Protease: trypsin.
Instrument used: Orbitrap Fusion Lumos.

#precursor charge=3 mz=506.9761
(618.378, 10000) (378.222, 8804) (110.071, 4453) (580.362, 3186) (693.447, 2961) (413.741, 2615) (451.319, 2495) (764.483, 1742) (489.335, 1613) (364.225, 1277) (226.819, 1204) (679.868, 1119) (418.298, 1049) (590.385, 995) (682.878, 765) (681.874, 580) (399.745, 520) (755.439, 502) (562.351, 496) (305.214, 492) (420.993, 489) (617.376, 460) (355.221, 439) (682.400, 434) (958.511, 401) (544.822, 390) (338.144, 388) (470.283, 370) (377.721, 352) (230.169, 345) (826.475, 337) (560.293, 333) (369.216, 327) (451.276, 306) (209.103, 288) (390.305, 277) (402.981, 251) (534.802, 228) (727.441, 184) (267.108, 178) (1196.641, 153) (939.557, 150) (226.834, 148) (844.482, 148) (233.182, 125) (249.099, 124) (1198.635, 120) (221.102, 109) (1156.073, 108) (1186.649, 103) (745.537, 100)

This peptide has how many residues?
Residues: 8.

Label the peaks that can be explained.
y1 +K[TMTpro] = 451.319 | y2 +E = 580.362 | y3 +L = 693.447 | y4 +A = 764.483 | y5^2 +H = 451.276 | b1 +[TMTpro]-L = 418.298 | b2 +A = 489.335 | b3 +E = 618.378 | b4 +H = 755.439 | b4^2 = 378.222 | b5 +A = 826.475 | b5^2 = 413.741 | b6 +L = 939.557 | b6^2 = 470.283 | b7^2 +E = 534.802 | y2-H2O = 562.351 | b4-H2O^2 = 369.216 | a1 = 390.305 | a3 = 590.385 | a4 = 727.441 | HA internal = 209.103 | EH-H2O internal = 249.099 | EH internal = 267.108 | AEH internal = 338.144 | immonium H = 110.071 | intact tag = 305.214

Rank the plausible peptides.
1. [TMTpro]-LAEHALEK[TMTpro]	0.99

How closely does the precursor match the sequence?
Calculated m/z: 506.9760; error: +0.1 ppm.

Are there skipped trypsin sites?
No missed cleavages.

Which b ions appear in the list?
b1, b2, b3, b4, b5, b6 and b7.